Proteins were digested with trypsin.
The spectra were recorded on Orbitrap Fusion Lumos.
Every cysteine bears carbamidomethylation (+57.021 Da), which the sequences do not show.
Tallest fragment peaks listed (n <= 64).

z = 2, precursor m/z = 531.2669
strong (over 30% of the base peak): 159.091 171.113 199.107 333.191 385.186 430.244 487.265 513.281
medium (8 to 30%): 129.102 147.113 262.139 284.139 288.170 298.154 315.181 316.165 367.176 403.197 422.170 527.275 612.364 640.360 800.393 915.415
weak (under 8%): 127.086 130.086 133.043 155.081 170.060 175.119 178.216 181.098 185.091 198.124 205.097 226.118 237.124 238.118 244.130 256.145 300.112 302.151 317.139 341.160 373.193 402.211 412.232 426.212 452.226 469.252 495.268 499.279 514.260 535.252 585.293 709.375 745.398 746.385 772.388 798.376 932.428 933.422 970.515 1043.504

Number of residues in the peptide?
8 residues in total.

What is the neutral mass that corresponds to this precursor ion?
By the relation M = (m/z − 1.00728) × 2, M is 1060.519 Da.

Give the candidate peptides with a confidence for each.
CRPIICDK (99%)

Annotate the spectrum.
y1-H2O = 129.102, y1-NH3 = 130.086, a1 = 133.043, y1 = 147.113, y2-H2O = 244.130, y2 = 262.139, b2-NH3 = 300.112, b2 = 317.139, y6++ = 373.193, y3 = 422.170, a4 = 499.279, b4 = 527.275, y4 = 535.252, a5 = 612.364, b5 = 640.360, y6 = 745.398, b6 = 800.393, b7 = 915.415